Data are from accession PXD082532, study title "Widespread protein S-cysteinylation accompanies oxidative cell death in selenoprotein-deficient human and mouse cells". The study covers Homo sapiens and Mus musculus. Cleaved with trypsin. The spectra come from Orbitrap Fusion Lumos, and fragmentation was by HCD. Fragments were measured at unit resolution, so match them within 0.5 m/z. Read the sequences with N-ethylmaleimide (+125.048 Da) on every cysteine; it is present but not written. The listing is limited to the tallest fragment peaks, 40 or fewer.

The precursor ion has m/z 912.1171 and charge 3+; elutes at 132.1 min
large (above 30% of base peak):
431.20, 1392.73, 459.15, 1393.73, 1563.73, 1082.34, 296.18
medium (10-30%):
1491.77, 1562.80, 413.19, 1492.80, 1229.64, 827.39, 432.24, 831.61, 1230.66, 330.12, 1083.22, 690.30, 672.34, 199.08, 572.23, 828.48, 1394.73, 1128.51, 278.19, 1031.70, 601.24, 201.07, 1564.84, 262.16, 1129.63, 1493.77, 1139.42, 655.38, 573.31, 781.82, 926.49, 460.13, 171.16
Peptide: [Delta:H(2)C(2)]-DGPYITAEEAVAVYTTTVHWLESR (85%)
Mods: an acetaldehyde adduct on the N-terminus; Intensity explained: 73%; Backbone bonds with an ion: 15 of 23
Interpreted peaks: a2 (171.16); b2 (199.08); y2 (262.16); b3-H2O (278.19); b3 (296.18); a4 (431.20); b4 (459.15); b4 isotope (460.13); b5 (572.23); b6-H2O (655.38); y5 (690.30); y13 2+ (781.82); y6 (827.39); y14 2+ (831.61); y7 (926.49); y18 2+ (1031.70); y19 2+ (1082.34); y9 (1128.51); y9 isotope (1129.63); y10 (1229.64); y10 isotope (1230.66); y11 (1392.73); y11 isotope (1393.73); y12 (1491.77); y12 isotope (1492.80); y13 (1562.80)